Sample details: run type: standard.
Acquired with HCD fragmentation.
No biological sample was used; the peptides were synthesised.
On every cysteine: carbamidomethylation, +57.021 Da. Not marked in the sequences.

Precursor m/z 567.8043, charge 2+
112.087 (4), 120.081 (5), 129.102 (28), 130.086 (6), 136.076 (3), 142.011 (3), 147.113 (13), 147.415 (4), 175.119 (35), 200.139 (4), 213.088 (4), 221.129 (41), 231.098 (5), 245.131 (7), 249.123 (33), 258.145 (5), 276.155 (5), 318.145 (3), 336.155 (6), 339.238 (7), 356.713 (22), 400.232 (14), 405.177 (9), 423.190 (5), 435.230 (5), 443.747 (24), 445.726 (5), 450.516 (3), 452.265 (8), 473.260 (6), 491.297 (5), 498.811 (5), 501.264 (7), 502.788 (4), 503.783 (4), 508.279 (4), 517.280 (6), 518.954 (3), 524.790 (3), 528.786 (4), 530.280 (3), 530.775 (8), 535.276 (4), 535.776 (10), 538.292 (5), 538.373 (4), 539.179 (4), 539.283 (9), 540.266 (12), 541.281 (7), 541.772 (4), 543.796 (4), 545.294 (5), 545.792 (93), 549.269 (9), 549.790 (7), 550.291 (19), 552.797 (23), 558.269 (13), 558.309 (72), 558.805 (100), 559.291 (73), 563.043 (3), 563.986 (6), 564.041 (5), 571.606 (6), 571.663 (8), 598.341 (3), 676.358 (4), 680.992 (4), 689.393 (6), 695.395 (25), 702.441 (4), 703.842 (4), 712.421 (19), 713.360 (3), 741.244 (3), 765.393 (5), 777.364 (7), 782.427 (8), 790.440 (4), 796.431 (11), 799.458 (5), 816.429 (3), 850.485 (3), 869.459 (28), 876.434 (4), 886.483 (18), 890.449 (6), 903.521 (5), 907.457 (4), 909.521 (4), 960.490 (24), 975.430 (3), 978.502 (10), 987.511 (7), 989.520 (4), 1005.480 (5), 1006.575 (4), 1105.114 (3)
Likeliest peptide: TFSSPGNLRR, 99%
PTMs: none; Molecular formula: C48H79N17O15; Calculated monoisotopic mass: 1133.5942 Da; Intensity explained: 46%; Bond coverage: 5 of 9; Measured neutral mass: 1133.594 Da; Order taken from the database: P5-R9
Peaks accounted for: 175.119: y1+ | 712.421: y6+ | 356.713: y6++ | 799.458: y7+ | 400.232: y7++ | 886.483: y8+ | 443.747: y8++ | 517.280: y9++ | 249.123: b2+ | 336.155: b3+ | 423.190: b4+ | 960.490: b9+ | 598.341: y5-NH3+ | 695.395: y6-NH3+ | 782.427: y7-NH3+ | 869.459: y8-NH3+ | 435.230: y8-NH3++ | 508.279: y9-H2O++ | 318.145: b3-H2O+ | 405.177: b4-H2O+ | 221.129: a2+ | 558.805: p-H2O++ | 559.291: p-NH3++ | 112.087: Imm-R-NH3 | 120.081: Imm-F